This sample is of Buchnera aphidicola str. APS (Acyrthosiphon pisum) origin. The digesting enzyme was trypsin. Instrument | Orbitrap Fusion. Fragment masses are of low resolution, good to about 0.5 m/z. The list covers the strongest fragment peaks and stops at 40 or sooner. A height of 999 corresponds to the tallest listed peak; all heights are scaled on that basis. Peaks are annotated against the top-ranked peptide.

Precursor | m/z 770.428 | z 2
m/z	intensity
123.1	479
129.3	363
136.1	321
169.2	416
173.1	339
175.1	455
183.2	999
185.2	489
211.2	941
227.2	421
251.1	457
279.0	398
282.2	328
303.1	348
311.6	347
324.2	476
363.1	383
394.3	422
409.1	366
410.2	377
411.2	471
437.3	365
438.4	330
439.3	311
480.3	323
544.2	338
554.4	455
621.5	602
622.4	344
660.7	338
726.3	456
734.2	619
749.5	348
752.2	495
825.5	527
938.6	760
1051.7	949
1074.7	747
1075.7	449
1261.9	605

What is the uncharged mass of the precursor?
M = (m/z − 1.00728) × 2 = 1538.841 Da.

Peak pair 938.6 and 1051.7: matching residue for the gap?
Observed 113.1, residue mass 113.1, matched to leucine or isoleucine (L/I).

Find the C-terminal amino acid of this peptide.
That is lysine (K).

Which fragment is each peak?
y3 (411.2) | y6 (726.3) | y7 (825.5) | y8 (938.6) | y9 (1051.7) | y11 (1261.9) | b2 (279.0) | a2 (251.1) | imm. Y (136.1)

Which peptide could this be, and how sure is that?
MFPIILVLSDTYK
Chance of being right: 99%

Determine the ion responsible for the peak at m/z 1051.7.
The peak at m/z 1051.7 is y9: the last 9 residues (ILVLSDTYK), charge 1+.

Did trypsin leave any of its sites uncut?
Missed cleavages: none.

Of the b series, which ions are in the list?
b2.